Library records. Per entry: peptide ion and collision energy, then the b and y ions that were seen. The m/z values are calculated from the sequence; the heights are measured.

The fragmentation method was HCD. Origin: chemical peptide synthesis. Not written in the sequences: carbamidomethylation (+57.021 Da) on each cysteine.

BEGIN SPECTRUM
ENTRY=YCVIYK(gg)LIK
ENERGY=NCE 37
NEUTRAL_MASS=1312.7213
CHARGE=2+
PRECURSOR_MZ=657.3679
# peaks
(147.113 280) [y1] (260.197 170) [y2] (324.101 999) [b2] (373.281 190) [y3] (423.170 250) [b3]
(536.254 40) [b4] (615.419 300) [y4] (778.482 629) [y5] (891.566 579) [y6] (990.635 519) [y7]
(1150.665 100) [y8]
END SPECTRUM

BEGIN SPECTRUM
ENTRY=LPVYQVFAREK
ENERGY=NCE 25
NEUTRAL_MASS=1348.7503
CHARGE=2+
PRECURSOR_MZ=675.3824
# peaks
(147.113 60) [y1] (211.144 170) [b2] (276.155 30) [y2] (310.213 160) [b3] (432.257 60) [y3]
(473.276 100) [b4] (503.294 70) [y4] (520.780 90) [y8^2] (537.808 30) [b9^2] (570.314 160) [y9^2]
(601.334 110) [b5] (602.330 100) [b10^2] (618.840 999) [y10^2] (650.362 210) [y5] (700.403 90) [b6]
(749.430 220) [y6] (847.471 20) [b7] (877.489 230) [y7] (1040.552 340) [y8] (1074.609 30) [b9]
(1139.621 160) [y9] (1203.652 40) [b10] (1236.674 30) [y10]
END SPECTRUM

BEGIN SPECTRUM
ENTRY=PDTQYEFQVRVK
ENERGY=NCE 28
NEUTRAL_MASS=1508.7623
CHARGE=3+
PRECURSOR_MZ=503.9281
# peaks
(147.113 518) [y1] (213.087 370) [b2] (246.181 74) [y2] (314.135 148) [b3] (315.208 74) [y5^2]
(388.742 407) [y6^2] (402.282 259) [y3] (442.193 481) [b4] (453.264 74) [y7^2] (501.351 481) [y4]
(534.795 259) [y8^2] (598.825 222) [y9^2] (605.257 333) [b5] (629.409 629) [y5] (649.349 925) [y10^2]
(682.336 74) [b11^2] (706.862 999) [y11^2] (734.299 333) [b6] (776.478 518) [y6] (881.368 37) [b7]
(905.520 148) [y7] (1068.584 111) [y8]
END SPECTRUM

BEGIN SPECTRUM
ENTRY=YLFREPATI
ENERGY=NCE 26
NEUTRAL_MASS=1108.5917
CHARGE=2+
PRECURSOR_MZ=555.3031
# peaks
(132.102 300) [y1] (233.150 539) [y2] (277.155 310) [b2] (304.187 10) [y3] (355.187 20) [b5^2]
(401.239 80) [y4] (403.713 30) [b6^2] (439.232 70) [b7^2] (473.771 20) [y8^2] (489.756 260) [b8^2]
(530.282 30) [y5] (580.324 60) [b4] (686.383 90) [y6] (709.367 240) [b5] (806.420 30) [b6]
(833.452 999) [y7] (877.457 909) [b7] (946.536 110) [y8] (978.504 529) [b8]
END SPECTRUM

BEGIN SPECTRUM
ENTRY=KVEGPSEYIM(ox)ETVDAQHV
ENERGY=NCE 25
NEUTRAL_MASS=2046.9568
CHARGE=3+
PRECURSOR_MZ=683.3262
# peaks
(118.086 222) [y1] (255.145 333) [y2] (357.213 111) [b3] (445.716 222) [b8^2] (454.241 333) [y4]
(502.258 222) [b9^2] (523.235 555) [y9^2] (569.268 999) [y5] (575.776 333) [b10^2] (579.777 222) [y10^2]
(640.297 222) [b11^2] (668.336 777) [y6] (690.821 333) [b12^2] (727.362 444) [b7] (769.384 666) [y7]
(890.425 888) [b8] (898.427 666) [y8] (1003.509 666) [b9] (1045.462 555) [y9]
END SPECTRUM

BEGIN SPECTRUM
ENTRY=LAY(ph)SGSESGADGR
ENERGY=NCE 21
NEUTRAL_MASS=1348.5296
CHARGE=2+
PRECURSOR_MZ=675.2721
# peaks
(175.119 40) [y1] (185.128 460) [b2] (232.140 460) [y2] (347.167 240) [y3] (418.204 80) [y4]
(428.158 999) [b3] (475.226 340) [y5] (515.190 440) [b4] (562.258 639) [y6] (572.212 190) [b5]
(583.211 989) [y11^2] (618.730 629) [y12^2] (659.244 150) [b6] (691.301 280) [y7] (778.333 270) [y8]
(788.286 330) [b7] (835.354 549) [y9] (875.318 150) [b8] (922.386 899) [y10] (932.340 50) [b9]
(1003.377 150) [b10] (1118.404 320) [b11] (1165.416 659) [y11] (1175.425 20) [b12] (1236.453 60) [y12]
END SPECTRUM

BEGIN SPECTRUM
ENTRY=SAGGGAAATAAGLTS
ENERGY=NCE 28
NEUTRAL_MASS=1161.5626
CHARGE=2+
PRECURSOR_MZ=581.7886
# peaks
(106.050 100) [y1] (159.076 250) [b2] (207.098 999) [y2] (216.098 120) [b3] (273.119 50) [b4]
(330.141 30) [b5] (401.178 90) [b6] (448.240 50) [y5] (472.215 90) [b7] (519.277 50) [y6]
(543.252 80) [b8] (620.325 60) [y7] (644.300 60) [b9] (691.362 20) [y8] (715.337 80) [b10]
(762.399 20) [y9] (786.374 70) [b11] (843.396 390) [b12] (956.480 120) [b13]
END SPECTRUM